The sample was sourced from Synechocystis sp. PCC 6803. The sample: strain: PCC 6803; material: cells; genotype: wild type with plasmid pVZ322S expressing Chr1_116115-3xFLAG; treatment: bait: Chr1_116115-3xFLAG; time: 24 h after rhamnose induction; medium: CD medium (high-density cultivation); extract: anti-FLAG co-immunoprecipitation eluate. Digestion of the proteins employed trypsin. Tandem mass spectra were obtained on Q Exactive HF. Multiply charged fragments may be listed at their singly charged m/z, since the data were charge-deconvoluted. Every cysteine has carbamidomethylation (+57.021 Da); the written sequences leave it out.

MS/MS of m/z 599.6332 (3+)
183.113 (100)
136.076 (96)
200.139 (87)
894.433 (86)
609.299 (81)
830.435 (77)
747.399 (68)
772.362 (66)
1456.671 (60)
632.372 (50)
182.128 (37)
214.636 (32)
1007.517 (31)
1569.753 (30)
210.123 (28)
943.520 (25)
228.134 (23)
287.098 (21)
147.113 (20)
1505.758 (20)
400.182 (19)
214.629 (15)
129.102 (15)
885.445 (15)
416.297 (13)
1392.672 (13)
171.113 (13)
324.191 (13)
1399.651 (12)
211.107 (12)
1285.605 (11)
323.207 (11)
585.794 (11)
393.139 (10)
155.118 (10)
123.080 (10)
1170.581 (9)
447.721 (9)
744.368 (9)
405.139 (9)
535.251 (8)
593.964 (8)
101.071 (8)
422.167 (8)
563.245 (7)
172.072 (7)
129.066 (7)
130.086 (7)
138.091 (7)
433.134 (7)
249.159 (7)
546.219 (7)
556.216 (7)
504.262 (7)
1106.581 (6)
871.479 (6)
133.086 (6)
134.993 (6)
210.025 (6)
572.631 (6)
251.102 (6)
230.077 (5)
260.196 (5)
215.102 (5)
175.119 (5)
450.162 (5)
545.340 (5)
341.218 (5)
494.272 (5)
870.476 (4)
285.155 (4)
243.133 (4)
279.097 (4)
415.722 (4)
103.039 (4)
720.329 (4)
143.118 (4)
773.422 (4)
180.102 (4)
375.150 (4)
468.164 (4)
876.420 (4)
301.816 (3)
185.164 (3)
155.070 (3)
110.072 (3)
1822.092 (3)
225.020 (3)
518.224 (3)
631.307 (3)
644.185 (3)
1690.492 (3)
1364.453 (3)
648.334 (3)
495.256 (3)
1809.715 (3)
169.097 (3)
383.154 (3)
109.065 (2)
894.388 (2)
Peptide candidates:
#1 QVLGNDYIM(+15.99)DSERLK | very strong
Elemental formula: C76H125N21O27S
Theoretical neutral mass: 1795.8774 Da
Mass error: +0.2 ppm
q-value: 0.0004
Protein match: Phycobilisome 32.1 kDa linker polypeptide, phycocyanin-associated, rod 1 (cpcC1, P73203)
Protein's organism: Synechocystis sp.
Neutral mass: 1795.878 Da
Order not fixed by the main ion series: Q1-V2
Fragment annotation: 101.071 a1 | 129.102 y1-H2O | 130.086 y1-NH3 | 136.076 Imm-Y | 143.118 internal-LG-CO | 147.113 y1 | 171.113 internal-LG | 172.072 internal-GN | 200.139 a2 | 210.123 b2-H2O | 211.107 b2-NH3 | 228.134 b2 | 230.077 internal-ND | 251.102 internal-DY-CO | 260.196 y2 | 279.097 internal-DY | 285.155 internal-LGN | 287.098 internal-GND | 323.207 b3-H2O | 324.191 b3-NH3 | 341.218 b3 | 393.139 internal-NDY | 400.182 internal-LGND | 415.722 y7-CH4SO^2 | 416.297 y3 | 447.721 y7^2 | 450.162 internal-GNDY | 494.272 b5-H2O | 495.256 b5-NH3 | 504.262 y8^2 | 545.340 y4 | 585.794 y9^2 | 609.299 b6-H2O | 632.372 y5 | 720.329 y12-NH3^2 | 747.399 y6 | 772.362 b7-H2O | 830.435 y7-CH4SO | 876.420 y7-H2O | 885.445 b8-H2O | 894.433 y7 | 943.520 y8-CH4SO | 1007.517 y8 | 1106.581 y9-CH4SO | 1170.581 y9 | 1285.605 y10 | 1392.672 y12-CH4SO | 1399.651 y11 | 1456.671 y12 | 1505.758 y13-CH4SO | 1569.753 y13